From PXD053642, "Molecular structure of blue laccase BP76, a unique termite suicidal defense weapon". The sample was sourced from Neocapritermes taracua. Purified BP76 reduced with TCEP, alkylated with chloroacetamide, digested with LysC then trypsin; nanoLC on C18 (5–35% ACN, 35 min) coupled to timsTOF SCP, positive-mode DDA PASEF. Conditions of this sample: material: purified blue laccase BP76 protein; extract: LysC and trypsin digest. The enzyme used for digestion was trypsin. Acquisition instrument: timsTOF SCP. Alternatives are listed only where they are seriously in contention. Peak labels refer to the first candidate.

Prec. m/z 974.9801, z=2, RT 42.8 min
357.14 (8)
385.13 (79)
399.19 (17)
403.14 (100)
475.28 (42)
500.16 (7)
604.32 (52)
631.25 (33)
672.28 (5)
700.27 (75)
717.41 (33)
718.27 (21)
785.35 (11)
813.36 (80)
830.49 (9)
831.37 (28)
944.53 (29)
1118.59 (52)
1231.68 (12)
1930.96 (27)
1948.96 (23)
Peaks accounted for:
385.13,b4-H2O
403.14,b4
475.28,y4
604.32,y5
631.25,b6
700.27,b7-H2O
717.41,y6
718.27,b7
813.36,b8-H2O
830.49,y7
831.37,b8
944.53,y8
1118.59,y10
1231.68,y11
1948.96,parent
Candidate: N(deam)GETLDSISSNLLETNLK
Confidence: confident
Next best: -
Mods: deamidation on N1; Molecular formula: C81H137N21O34; Calculated monoisotopic mass: 1947.9637 Da; Precursor error: -9.2 ppm; Backbone bonds with an ion: 9 of 17; Protein match: Laccase BP76 (A0A0S3AND7); Protein positions: 562-579; Residues whose order the peaks leave open: N1-T4, L5-D6, T15-K18